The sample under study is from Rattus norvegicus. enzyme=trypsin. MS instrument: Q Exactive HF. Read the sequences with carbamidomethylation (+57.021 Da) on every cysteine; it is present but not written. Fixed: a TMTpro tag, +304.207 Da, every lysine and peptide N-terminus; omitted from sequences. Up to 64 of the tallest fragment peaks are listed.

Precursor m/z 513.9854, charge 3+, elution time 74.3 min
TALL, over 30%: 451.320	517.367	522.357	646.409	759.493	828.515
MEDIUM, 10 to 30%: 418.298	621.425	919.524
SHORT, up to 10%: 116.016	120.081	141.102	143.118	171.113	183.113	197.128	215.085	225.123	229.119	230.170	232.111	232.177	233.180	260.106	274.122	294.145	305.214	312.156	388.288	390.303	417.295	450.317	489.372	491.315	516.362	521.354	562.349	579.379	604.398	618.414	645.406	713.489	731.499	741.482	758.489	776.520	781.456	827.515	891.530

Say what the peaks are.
{"143.118": "int VA-28", "171.113": "int VA", "229.119": "int VE", "232.111": "int CV-28", "260.106": "int CV", "274.122": "int LC", "305.214": "whole tag", "390.303": "a1", "418.298": "b1", "451.320": "y1", "489.372": "a2", "517.367": "b2", "522.357": "y2", "604.398": "y3-17", "618.414": "a3", "621.425": "y3", "646.409": "b3", "731.499": "a4", "741.482": "b4-18", "759.493": "b4", "781.456": "y4", "891.530": "a5", "919.524": "b5"}

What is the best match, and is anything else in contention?
LVELCVAK
Reliability: 99%